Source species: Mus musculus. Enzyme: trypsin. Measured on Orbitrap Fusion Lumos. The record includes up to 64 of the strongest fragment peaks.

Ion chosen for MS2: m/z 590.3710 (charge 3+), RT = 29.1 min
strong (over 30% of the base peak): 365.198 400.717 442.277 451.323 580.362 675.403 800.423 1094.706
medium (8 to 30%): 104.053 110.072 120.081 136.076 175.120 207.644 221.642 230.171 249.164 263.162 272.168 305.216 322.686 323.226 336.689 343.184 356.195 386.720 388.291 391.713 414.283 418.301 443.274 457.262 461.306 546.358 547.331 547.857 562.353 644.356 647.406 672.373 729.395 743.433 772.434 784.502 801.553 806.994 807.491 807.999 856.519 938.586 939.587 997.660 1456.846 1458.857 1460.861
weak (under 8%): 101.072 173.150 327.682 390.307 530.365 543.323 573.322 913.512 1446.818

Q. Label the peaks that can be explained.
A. 175.120 y1+ +R | 997.660 y6+ | 1094.706 y7+ +P | 547.857 y7++ | 418.301 b1+ +[TMTpro]-L | 546.358 b2+ +Q | 675.403 b3+ +E | 784.502 y4-NH3+ | 390.307 a1+ | 647.406 a3+ | 101.072 immonium Q | 305.216 whole tag

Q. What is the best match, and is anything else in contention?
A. [TMTpro]-LQEPPVPK[TMTpro]PR 0.99

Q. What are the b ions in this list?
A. b1, b2 and b3.